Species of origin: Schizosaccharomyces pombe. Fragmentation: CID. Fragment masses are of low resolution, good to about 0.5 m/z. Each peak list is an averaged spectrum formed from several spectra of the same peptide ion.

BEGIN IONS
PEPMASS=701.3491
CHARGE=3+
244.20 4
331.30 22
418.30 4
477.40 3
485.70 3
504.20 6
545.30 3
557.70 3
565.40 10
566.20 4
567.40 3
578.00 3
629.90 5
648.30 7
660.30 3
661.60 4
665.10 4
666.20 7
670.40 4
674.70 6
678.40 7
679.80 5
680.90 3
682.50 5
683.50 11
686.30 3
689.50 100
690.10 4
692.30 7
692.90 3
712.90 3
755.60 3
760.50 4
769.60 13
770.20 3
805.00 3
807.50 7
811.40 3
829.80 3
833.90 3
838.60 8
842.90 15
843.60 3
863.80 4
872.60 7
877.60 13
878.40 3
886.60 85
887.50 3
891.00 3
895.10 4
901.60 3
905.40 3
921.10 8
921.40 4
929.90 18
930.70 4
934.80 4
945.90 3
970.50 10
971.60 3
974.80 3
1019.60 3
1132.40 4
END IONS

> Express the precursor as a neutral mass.
2101.025 Da; that is (m/z − 1.00728) times 3.

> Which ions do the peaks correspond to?
244.20 y2 +PK, 331.30 y3 +S, 418.30 y4 +S, 565.40 y5 +F, 678.40 y6 +L, 807.50 y7 +E, 970.50 y8 +Y, 891.00 y15++, 1019.60 b9, 769.60 b13++, 886.60 b15++ +FS, 929.90 b16++ +S, 877.60 b15-H2O++, 921.10 b16-H2O++, 842.90 b14++ or y14++, 971.60 y8 isotope

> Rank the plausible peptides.
SFSPDKDELLYELFSSPK - 99%

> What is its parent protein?
Nucleoporin nup85 (nup85, Q9UUE5), residues 540 to 557.

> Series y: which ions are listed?
y2, y3, y4, y5, y6, y7, y8 and y15.

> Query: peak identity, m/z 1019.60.
At m/z 1019.60 the ion is b9, which denotes the first 9 residues (SFSPDKDEL), charge 1+.

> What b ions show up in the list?
b9, b13, b15 and b16.